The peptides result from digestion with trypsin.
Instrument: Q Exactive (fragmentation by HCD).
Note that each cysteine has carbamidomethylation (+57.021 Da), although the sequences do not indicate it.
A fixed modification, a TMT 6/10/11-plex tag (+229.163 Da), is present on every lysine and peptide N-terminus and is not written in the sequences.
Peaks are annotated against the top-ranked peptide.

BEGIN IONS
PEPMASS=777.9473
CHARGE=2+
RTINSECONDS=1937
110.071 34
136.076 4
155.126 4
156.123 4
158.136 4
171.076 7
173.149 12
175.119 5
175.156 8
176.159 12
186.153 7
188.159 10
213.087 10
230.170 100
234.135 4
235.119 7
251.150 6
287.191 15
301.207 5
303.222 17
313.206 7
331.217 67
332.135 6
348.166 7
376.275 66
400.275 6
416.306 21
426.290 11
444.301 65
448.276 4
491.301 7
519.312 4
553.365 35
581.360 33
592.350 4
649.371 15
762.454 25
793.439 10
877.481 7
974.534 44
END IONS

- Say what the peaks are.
    110.071 immonium H
  213.087 internal-PD
  230.170 tag ion
  235.119 internal-HP
  251.150 internal-LH
  303.222 a1
  331.217 b1
  376.275 y1
  416.306 a2
  426.290 b2-H2O
  444.301 b2
  491.301 y2
  553.365 a3
  581.360 b3
  592.350 y3
  649.371 y4
  762.454 y5
  793.439 b5
  877.481 y6
  974.534 y7

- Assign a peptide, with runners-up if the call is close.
  TLHPDLGTDK (firm)

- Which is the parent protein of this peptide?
  L-lactate dehydrogenase A chain (LDHA, P00338), residues 213 to 222.

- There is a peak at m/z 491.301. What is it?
  m/z: 491.301 | Ion: y2 | Description: the last 2 residues (DK), charge 1+